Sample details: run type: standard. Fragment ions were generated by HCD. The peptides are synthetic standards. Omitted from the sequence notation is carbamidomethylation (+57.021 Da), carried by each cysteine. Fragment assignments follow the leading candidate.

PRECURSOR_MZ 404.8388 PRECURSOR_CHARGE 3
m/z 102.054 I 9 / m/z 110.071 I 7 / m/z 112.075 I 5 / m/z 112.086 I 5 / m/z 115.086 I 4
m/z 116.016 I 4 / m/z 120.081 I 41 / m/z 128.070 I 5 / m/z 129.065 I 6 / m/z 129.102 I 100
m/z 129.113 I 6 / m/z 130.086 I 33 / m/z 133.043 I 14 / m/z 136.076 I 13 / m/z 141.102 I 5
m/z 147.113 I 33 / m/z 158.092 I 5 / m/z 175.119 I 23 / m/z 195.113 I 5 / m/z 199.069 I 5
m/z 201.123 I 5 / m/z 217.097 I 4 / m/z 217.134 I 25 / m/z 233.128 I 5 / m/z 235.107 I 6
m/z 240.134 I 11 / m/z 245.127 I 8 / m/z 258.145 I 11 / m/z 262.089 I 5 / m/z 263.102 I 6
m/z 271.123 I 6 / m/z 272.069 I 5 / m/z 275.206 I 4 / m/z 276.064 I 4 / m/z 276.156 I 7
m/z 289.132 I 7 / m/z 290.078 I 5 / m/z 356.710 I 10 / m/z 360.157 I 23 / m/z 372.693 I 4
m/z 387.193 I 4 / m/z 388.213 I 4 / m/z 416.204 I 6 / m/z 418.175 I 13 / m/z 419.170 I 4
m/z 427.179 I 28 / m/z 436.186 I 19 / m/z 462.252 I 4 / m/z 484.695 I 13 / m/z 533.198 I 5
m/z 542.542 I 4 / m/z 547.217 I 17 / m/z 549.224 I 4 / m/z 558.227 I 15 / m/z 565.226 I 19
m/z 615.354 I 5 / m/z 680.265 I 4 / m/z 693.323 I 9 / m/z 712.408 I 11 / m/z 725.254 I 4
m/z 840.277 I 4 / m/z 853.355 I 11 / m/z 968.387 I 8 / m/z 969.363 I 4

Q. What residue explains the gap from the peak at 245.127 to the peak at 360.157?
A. For a gap of 115.030, the match is aspartate (D), with residue mass 115.027.

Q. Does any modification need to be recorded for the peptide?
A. No, none to report.

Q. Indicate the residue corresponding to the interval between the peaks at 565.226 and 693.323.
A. Spacing 128.097 -> lysine (K), residue mass 128.095.

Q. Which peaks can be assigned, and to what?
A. y1 +K 147.113 | y2 +E 276.156 | y3 +C 436.186 | y4 +E 565.226 | y5 +K 693.323 | y6 +C 853.355 | y6^2 427.179 | y7 +D 968.387 | y7^2 484.695 | y8^2 +F 558.227 | b2 +PF 245.127 | b3 +D 360.157 | y1-H2O 129.102 | y1-NH3 130.086 | y2-H2O 258.145 | y3-H2O 418.175 | y4-H2O 547.217 | y8-H2O^2 549.224 | a2 217.134 | internal FD-CO 235.107 | internal FD 263.102 | internal EC-H2O 272.069 | internal DC 276.064 | internal CK 289.132 | internal EC 290.078 | internal DCKE 533.198 | imm(E) 102.054 | imm(F) 120.081 | imm(C(cam)) 133.043

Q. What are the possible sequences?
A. PFDCKECEK (0.99)

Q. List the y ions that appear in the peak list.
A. y1, y2, y3, y4, y5, y6, y7 and y8.